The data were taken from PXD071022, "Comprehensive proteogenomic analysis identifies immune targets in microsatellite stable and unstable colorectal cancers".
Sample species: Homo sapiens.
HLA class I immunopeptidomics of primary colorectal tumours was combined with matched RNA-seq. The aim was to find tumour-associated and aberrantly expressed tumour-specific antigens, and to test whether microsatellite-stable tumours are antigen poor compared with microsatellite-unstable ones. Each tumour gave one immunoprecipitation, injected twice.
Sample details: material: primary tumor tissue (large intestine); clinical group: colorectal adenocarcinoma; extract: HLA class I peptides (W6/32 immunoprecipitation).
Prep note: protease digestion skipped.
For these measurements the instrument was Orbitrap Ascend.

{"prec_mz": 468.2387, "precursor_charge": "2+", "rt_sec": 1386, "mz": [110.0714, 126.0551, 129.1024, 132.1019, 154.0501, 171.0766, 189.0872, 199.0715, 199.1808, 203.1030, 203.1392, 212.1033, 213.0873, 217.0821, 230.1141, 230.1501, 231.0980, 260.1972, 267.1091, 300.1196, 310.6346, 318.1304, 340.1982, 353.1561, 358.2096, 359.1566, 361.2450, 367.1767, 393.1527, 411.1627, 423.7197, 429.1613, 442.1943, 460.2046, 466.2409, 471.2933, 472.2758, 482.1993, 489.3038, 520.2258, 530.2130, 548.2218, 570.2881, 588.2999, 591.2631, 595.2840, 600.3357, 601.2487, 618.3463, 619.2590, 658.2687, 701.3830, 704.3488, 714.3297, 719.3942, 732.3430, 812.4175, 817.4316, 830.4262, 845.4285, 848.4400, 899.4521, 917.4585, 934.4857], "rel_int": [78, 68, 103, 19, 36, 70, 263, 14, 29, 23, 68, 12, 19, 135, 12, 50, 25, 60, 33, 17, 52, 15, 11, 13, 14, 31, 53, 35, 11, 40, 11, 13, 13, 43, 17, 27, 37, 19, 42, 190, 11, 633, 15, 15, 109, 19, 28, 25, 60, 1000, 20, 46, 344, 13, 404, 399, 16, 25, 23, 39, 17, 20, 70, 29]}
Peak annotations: [(132.10, "y1"), (260.20, "y2"), (361.25, "y3"), (489.30, "y4"), (618.35, "y5"), (719.39, "y6"), (848.44, "y7"), (217.08, "b2"), (318.13, "b3"), (471.29, "y4-18"), (472.28, "y4-17"), (600.34, "y5-18"), (701.38, "y6-18"), (830.43, "y7-18"), (199.07, "b2-18"), (300.12, "b3-18"), (429.16, "b4-18"), (658.27, "b6-18"), (189.09, "a2"), (340.20, "int. QTK-18"), (358.21, "int. QTK"), (359.16, "int. TEQ"), (460.20, "int. TEQT")]
Proposed peptide: SETEQTKL
How sure: 99%
PTMs: none
Elemental formula: C38H66N10O17
Bonds covered: 7 of 7
Protein: eIF5-mimic protein 1 (BZW2, Q9Y6E2)
Location: 144-151
Species: Homo sapiens
Order taken from the database: none